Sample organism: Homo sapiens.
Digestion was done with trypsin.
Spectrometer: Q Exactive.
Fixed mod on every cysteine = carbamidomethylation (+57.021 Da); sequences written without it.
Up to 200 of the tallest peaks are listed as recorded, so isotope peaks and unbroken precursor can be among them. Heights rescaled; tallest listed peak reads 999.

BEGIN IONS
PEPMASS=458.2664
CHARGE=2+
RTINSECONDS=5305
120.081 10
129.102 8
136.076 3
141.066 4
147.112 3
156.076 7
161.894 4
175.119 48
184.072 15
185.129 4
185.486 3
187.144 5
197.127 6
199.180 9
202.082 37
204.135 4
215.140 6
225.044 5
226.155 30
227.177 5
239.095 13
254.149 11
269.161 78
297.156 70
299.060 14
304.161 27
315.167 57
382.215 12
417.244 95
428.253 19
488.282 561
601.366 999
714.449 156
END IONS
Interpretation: [+43.0058]-GTLLALER (prob. 0.85)
Modified residues: carbamylation on the N-terminus
Formula: C39H70N12O13
Calculated mass: 914.5185 Da
Precursor error: -0.3 ppm
Backbone bonds with an ion: 6 of 7
Species: Homo sapiens
Neutral mass: 914.518 Da
Order not shown by the fragments: G1-T2
Labelled peaks:
175.119  y1
184.072  b2-H2O
185.129  internal LA
187.144  internal TL-CO
197.127  internal TL-H2O
199.180  internal LL-CO
202.082  b2
215.140  internal TL
227.177  internal LL
297.156  b3-H2O
304.161  y2
315.167  b3
417.244  y3
428.253  b4
488.282  y4
601.366  y5
714.449  y6